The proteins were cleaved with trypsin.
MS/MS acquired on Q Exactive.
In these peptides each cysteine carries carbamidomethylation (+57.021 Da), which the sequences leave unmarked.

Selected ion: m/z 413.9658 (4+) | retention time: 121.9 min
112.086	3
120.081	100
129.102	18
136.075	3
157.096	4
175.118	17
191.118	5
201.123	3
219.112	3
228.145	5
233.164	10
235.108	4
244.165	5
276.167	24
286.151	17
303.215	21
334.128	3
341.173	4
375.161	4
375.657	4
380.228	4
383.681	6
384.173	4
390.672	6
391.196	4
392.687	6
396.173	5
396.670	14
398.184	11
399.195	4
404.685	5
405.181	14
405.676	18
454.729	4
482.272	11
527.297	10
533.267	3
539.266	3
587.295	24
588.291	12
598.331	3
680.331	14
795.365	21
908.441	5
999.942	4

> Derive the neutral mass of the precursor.
With 1.00728 as the proton mass, (m/z − 1.00728) × 4 = 1651.834 Da.

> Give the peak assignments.
Imm-R-NH3 at 112.086; Imm-F at 120.081; y1 at 175.118; int FA-CO at 191.118; int FA at 219.112; y2 at 303.215; b4 at 380.228; y6^2+ at 398.184; y7^2+ at 454.729; b5 at 527.297; y4 at 533.267; b6 at 598.331; y5 at 680.331; y6 at 795.365; y7 at 908.441

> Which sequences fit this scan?
KPPGFAFIDFDDKR 0.99